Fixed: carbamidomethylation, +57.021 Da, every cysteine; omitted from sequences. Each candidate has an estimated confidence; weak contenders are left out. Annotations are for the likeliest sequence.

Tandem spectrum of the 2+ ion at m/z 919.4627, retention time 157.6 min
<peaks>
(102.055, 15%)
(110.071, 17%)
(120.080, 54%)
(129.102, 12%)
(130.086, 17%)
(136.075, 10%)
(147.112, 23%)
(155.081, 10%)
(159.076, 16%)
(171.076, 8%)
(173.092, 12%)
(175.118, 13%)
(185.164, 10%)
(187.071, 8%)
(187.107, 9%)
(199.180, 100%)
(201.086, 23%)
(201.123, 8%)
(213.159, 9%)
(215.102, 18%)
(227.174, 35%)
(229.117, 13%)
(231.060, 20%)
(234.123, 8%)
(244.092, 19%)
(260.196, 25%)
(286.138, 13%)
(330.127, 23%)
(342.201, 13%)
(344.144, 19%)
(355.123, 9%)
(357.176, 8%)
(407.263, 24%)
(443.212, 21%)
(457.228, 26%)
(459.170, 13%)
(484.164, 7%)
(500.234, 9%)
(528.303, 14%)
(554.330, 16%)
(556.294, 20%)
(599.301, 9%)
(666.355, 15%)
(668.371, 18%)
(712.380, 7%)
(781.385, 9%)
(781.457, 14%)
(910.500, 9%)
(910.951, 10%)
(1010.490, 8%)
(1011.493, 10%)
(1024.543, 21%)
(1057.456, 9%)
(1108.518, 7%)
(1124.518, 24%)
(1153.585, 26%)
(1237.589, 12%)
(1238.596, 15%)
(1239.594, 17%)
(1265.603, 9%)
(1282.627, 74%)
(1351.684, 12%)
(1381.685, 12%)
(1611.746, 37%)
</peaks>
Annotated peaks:
y1+: 147.112
y2+: 260.196
y3+: 407.263
y4+: 554.330
y5+: 668.371
y6+: 781.457
y7+: 910.500
y8+: 1024.543
y9+: 1153.585
y10+: 1282.627
y11+: 1381.685
y13+: 1611.746
b2+: 227.174
b3+: 342.201
b4+: 457.228
b5+: 556.294
b9+: 1057.456
y1-H2O+: 129.102
y1-NH3+: 130.086
y10-NH3+: 1265.603
a2+: 199.180
a5+: 528.303
precursor-NH3++: 910.951
internal DV-CO: 187.107
internal ID-CO: 201.123
internal DV: 215.102
internal ID: 229.117
internal DD: 231.060
internal EN: 244.092
internal DDV: 330.127
internal IDD: 344.144
internal NEL: 357.176
internal IDDV: 443.212
internal DDVE: 459.170
imm E: 102.055
imm F: 120.080
Peptide call: LIDDVEENELNFFIK [0.99]
Modifications: none
Calculated mass: 1836.9145 Da
Precursor mass error: -2.0 ppm
Order taken from the database: none

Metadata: Species of origin: Brugia malayi. Experimental condition: material: whole worms; time: adult male; treatment: PNGase F deglycosylation in 18O water; extract: total tryptic peptides (no enrichment). Digest: trypsin. The peptides were measured on Q Exactive.